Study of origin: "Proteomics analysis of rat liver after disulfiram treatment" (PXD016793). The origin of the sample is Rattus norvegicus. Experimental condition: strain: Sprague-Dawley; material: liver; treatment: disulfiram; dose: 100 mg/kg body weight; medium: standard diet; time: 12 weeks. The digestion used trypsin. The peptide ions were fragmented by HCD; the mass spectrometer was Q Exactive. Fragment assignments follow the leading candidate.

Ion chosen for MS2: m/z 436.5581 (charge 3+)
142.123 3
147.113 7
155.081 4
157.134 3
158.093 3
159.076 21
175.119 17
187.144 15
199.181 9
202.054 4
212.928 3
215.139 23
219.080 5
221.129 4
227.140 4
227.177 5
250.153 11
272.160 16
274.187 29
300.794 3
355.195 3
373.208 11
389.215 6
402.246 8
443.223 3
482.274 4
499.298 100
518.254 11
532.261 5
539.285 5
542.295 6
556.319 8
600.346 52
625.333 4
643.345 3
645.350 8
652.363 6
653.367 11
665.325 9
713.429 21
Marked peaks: 175.119 -> y1, 274.187 -> y2, 389.215 -> y3, 518.254 -> y4, 665.325 -> y5, 443.223 -> b5, 542.295 -> b6, 643.345 -> b7, 158.093 -> y1-NH3, 625.333 -> b7-H2O
Proposed peptide: AGKGEVTFEDVR
Confidence in the match: 0.99
Modified residues: none | Elemental formula: C56H90N16O20 | Calculated monoisotopic mass: 1306.6517 Da | Precursor mass error: +0.6 ppm | Cleavages seen: 7 of 11 | Protein: Electrogenic aspartate/glutamate antiporter SLC25A13, mitochondrial (Slc25a13, F1LZW6) | Neutral mass: 1306.652 Da | Order not shown by the fragments: A1-E5
Likely also present: SAITPGGLR/2 at m/z 436.25, with 159.076 -> b2, 272.160 -> b3, 373.208 -> b4, 402.246 -> y4, 499.298 -> y5, 600.346 -> y6, 713.429 -> y7